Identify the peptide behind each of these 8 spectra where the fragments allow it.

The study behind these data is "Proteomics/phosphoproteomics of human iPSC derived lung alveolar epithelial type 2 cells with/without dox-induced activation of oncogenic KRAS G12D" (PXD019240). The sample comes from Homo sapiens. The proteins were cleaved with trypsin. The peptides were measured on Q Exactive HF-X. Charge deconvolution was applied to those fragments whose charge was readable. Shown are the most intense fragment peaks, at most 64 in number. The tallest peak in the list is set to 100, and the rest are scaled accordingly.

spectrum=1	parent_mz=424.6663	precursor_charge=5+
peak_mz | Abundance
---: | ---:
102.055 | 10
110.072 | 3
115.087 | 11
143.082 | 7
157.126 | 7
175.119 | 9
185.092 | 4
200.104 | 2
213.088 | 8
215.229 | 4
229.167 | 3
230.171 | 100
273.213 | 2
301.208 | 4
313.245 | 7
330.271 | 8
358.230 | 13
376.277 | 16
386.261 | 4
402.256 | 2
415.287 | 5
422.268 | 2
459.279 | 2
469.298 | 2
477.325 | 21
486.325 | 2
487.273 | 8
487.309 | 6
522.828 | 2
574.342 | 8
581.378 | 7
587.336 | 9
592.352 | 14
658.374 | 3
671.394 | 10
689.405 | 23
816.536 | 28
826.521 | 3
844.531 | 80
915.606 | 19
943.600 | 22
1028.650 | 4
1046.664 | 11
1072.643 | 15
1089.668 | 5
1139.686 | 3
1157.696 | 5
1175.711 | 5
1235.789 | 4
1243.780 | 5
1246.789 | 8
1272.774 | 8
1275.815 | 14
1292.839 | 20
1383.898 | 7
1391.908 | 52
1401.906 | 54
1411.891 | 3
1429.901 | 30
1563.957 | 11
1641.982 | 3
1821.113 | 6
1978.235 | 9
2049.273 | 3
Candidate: [TMT6plex]-AGEK[TMT6plex]VEK[TMT6plex]PDTK[TMT6plex] selected as M+1 [firm]
PTMs: a TMT 6/10/11-plex tag on the N-terminus, a TMT 6/10/11-plex tag on K4, a TMT 6/10/11-plex tag on K7 and a TMT 6/10/11-plex tag on K11; Chemical formula: C83[13C]16H168N18[15N]4O27; Calculated monoisotopic mass: 2117.2867 Da; Cleavages seen: 10 of 10; Precursor neutral mass: 2118.295 Da (M+1 peak)
Peak labels:
ion	m/z
imm E	102.06
cleaved tag	230.17
a1	273.21
b1	301.21
b2	358.23
y1	376.28
a3	459.28
y2	477.33
b3	487.27
y3-H2O	574.34
y3	592.35
y4-H2O	671.39
y4	689.41
a4	816.54
b4-H2O	826.52
b4	844.53
a5	915.61
b5	943.60
y5-H2O	1028.65
y5	1046.66
b6	1072.64
y6-H2O	1157.70
y6	1175.71
a7	1401.91
b7-H2O	1411.89
b7	1429.90
b9	1641.98

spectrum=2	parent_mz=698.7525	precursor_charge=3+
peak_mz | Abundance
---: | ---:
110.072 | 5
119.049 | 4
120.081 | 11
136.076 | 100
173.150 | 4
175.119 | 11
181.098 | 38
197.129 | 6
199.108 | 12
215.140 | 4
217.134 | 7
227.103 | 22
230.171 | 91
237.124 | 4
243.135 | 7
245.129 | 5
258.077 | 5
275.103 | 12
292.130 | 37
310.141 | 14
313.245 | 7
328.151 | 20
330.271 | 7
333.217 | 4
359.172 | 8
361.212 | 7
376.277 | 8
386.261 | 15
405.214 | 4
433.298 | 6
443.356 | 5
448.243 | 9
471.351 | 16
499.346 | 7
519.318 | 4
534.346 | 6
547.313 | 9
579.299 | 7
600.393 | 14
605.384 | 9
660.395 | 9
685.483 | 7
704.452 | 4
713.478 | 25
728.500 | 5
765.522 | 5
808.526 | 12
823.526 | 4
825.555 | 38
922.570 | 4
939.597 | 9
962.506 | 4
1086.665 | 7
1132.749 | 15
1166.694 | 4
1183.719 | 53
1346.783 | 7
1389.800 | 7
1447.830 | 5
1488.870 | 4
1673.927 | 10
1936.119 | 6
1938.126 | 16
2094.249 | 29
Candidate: [TMT6plex]-MSVIWDK[TMT6plex]AVATGK[TMT6plex] selected as M+1 [good]
PTMs: a TMT 6/10/11-plex tag on the N-terminus, a TMT 6/10/11-plex tag on K7 and a TMT 6/10/11-plex tag on K13; Chemical formula: C87[13C]12H164N19[15N]3O24S; Calculated monoisotopic mass: 2092.2323 Da; Cleavages seen: 10 of 12; Precursor neutral mass: 2093.236 Da (M+1 peak)
Peak labels:
ion	m/z
cleaved tag	230.17
a1	333.22
b1	361.21
y1	376.28
y2	433.30
b2	448.24
a3	519.32
y3	534.35
b3	547.31
y4	605.38
b4	660.40
y5	704.45
y7	1132.75
b8	1389.80
b9	1488.87

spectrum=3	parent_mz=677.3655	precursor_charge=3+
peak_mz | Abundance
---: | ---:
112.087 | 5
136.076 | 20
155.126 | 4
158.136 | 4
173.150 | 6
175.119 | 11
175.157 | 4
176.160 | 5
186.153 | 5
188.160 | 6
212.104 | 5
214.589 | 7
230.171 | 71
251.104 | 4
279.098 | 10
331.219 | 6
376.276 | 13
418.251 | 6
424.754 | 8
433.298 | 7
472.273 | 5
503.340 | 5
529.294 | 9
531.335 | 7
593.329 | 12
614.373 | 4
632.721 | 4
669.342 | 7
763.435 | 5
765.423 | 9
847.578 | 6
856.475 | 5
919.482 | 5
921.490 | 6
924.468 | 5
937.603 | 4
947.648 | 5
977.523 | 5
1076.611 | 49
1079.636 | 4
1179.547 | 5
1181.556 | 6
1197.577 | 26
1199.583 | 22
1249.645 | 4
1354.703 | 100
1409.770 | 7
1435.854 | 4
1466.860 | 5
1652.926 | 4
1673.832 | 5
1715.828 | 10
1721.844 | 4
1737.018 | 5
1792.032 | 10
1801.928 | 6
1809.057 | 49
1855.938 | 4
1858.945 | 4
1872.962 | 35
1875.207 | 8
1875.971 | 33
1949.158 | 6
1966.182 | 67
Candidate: [TMT6plex]-GGQGPRPNIC[Carbamidomethyl]GIC[Carbamidomethyl]GK[TMT6plex] selected as M+1 [fair]
Precursor neutral mass: 2029.075 Da (M+1 peak)
Peak labels:
ion	m/z
imm R-NH3	112.09
cleaved tag	230.17
y1	376.28
y2	433.30
b3	472.27
b4	529.29
y3	593.33
y5	763.44
b6-NH3	765.42
b10-NH3	1249.65

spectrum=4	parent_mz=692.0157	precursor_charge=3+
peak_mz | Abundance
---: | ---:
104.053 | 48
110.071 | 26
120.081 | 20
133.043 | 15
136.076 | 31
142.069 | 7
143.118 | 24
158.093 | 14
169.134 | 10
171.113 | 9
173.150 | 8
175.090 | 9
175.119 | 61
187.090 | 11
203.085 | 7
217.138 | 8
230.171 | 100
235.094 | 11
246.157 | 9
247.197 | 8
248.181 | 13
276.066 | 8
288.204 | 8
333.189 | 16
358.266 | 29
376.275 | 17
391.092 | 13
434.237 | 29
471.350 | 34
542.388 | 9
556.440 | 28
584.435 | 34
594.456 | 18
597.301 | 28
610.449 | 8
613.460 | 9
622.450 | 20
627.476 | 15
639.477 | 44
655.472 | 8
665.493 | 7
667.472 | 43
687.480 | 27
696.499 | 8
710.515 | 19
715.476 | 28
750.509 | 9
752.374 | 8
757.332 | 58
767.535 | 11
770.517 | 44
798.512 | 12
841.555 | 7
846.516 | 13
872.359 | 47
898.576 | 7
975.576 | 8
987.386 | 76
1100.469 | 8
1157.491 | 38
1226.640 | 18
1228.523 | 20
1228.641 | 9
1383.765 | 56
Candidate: [TMT6plex]-KLLMMAGIDDC[Carbamidomethyl]YTSAR [fair]; alternatively K[TMT6plex]LLMMAGIDDC[Carbamidomethyl]YTSAR [speculative]
Localization is not certain.
Precursor neutral mass: 2073.025 Da
Peak labels under the best match:
ion	m/z
imm M	104.05
imm C(cam)	133.04
imm Y	136.08
int. GI-CO	143.12
y1-NH3	158.09
int. GI	171.11
int. MA-CO	175.09
y1	175.12
int. MA	203.09
cleaved tag	230.17
y2	246.16
int. DC[Carbamidomethyl]	276.07
y3	333.19
b1	358.27
int. DDC[Carbamidomethyl]	391.09
y4	434.24
b2	471.35
a3	556.44
b3	584.44
y5	597.30
a4	687.48
b4	715.48
y6	757.33
b5	846.52
y7	872.36
y8	987.39
y9	1100.47
y10	1157.49
y11	1228.52

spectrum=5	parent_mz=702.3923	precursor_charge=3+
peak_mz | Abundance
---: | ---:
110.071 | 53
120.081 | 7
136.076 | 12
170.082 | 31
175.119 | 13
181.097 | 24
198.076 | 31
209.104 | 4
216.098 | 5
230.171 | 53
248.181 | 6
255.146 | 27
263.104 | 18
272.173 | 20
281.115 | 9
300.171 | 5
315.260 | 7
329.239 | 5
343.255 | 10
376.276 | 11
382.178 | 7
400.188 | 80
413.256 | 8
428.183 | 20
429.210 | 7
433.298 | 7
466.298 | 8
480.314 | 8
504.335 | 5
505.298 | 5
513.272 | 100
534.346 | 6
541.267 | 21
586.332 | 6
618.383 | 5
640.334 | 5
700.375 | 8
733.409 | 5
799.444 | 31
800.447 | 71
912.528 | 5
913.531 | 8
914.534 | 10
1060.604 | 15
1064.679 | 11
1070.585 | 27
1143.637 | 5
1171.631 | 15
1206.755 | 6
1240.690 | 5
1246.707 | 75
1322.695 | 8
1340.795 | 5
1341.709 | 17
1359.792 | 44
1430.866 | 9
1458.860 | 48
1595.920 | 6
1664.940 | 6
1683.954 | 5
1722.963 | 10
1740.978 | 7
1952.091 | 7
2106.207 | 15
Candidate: unknown
Precursor neutral mass: 2104.155 Da

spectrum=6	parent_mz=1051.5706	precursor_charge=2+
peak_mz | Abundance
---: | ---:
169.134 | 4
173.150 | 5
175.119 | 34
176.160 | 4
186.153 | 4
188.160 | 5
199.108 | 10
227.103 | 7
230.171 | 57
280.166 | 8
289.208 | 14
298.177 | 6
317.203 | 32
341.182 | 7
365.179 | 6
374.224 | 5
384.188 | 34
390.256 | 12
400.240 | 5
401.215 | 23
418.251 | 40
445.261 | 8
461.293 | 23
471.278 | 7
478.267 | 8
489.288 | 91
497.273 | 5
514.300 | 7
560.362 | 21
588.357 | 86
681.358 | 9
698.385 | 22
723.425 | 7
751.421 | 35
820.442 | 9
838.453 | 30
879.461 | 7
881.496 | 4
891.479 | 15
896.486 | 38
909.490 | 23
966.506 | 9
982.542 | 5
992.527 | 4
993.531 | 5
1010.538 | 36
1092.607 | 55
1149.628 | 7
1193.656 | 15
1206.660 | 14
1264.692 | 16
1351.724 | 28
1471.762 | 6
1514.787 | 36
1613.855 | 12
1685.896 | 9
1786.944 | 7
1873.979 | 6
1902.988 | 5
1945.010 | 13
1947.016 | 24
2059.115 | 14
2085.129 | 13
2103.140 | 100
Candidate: [TMT6plex]-STAVYSATPVPTPSLPER [firm]
PTMs: a TMT 6/10/11-plex tag on the N-terminus; Chemical formula: C91[13C]4H153N22[15N]O30; Calculated monoisotopic mass: 2101.1258 Da; Cleavages seen: 13 of 17; Precursor neutral mass: 2101.127 Da
Peak labels:
ion	m/z
y1	175.12
int. TP	199.11
int. PE	227.10
cleaved tag	230.17
int. TPV-H2O	280.17
a1	289.21
int. TPV	298.18
b1	317.20
y3-NH3	384.19
a2	390.26
b2-H2O	400.24
y3	401.22
b2	418.25
a3	461.29
b3-H2O	471.28
b3	489.29
y4-NH3	497.27
y4	514.30
a4	560.36
b4	588.36
y6-NH3	681.36
y6	698.39
a5	723.43
b5	751.42
b6-H2O	820.44
b6	838.45
y8-NH3	879.46
a7	881.50
b7-H2O	891.48
y8	896.49
b7	909.49
a8	982.54
b8-H2O	992.53
b8-H2O+i	993.53
b8	1010.54
y10	1092.61
y11	1193.66
b10	1206.66
y12	1264.69
y13	1351.72
y14	1514.79
y15	1613.86

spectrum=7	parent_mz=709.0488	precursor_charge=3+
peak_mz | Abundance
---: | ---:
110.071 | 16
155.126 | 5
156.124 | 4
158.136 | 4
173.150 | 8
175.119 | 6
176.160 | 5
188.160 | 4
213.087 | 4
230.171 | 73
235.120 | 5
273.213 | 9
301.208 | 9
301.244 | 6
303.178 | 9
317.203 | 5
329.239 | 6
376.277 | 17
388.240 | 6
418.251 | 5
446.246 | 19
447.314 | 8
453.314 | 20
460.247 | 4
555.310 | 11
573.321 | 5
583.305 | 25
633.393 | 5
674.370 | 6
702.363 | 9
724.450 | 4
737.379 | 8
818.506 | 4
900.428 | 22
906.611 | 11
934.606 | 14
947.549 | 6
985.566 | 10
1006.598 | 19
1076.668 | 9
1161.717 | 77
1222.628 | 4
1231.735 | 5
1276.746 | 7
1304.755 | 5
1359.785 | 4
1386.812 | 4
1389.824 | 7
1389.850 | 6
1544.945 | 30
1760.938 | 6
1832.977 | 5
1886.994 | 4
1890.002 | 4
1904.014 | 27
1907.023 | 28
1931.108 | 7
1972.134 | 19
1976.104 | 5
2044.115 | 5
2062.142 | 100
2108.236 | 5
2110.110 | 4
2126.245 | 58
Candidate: [TMT6plex]-ASGQEM[Oxidation]N[Deamidated]GK[TMT6plex]NWAK[TMT6plex] [good]
PTMs: a TMT 6/10/11-plex tag on the N-terminus, oxidation on M6, deamidation on N7, a TMT 6/10/11-plex tag on K9 and a TMT 6/10/11-plex tag on K13; Chemical formula: C83[13C]12H152N21[15N]3O28S; Calculated monoisotopic mass: 2124.1242 Da; Cleavages seen: 9 of 12; Precursor neutral mass: 2124.125 Da
Peak labels:
ion	m/z
cleaved tag	230.17
a1	273.21
b1	301.21
y3^2	317.20
y1	376.28
b2	388.24
y2	447.31
b4-H2O	555.31
b4	573.32
y3	633.39
a5	674.37
b5	702.36
b7-CH4SO	900.43
y6	1161.72
y7	1276.75
y8-CH4SO	1359.79
y12-CH4SO	1760.94

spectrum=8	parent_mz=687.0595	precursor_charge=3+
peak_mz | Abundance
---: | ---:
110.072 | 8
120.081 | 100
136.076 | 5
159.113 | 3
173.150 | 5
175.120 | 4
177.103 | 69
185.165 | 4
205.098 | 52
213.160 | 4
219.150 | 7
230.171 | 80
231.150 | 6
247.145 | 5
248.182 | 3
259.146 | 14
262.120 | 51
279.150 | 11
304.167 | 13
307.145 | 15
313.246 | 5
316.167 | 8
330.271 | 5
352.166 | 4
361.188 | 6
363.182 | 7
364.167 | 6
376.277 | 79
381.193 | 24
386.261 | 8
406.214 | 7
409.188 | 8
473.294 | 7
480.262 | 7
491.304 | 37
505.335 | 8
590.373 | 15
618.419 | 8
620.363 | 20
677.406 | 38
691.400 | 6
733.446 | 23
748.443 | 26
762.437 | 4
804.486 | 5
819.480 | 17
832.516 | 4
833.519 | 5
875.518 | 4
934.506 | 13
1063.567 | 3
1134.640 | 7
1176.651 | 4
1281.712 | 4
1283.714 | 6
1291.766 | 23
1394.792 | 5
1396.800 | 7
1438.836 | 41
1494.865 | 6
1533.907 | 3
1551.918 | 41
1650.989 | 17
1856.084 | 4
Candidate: GFGFVLFK[TMT6plex]DAASVDK[TMT6plex] [firm]
PTMs: a TMT 6/10/11-plex tag on K8 and a TMT 6/10/11-plex tag on K15; Chemical formula: C92[13C]8H153N19[15N]2O25; Calculated monoisotopic mass: 2058.1556 Da; Cleavages seen: 13 of 14; Precursor neutral mass: 2058.157 Da
Peak labels:
ion	m/z
imm F	120.08
a2	177.10
int. VL-CO	185.17
b2	205.10
int. VL	213.16
int. FV-CO	219.15
cleaved tag	230.17
int. FV	247.15
b3	262.12
int. GFV	304.17
int. FGF	352.17
y1	376.28
a4	381.19
b4	409.19
y2-H2O	473.29
y2	491.30
int. FK[TMT6plex]	505.34
y3	590.37
int. LFK[TMT6plex]	618.42
int. FK[TMT6plex]D	620.36
y4	677.41
int. FK[TMT6plex]DA	691.40
int. LFK[TMT6plex]D	733.45
y5	748.44
y6	819.48
y7	934.51
y8	1291.77
y9	1438.84
y10-H2O	1533.91
y10	1551.92
y11	1650.99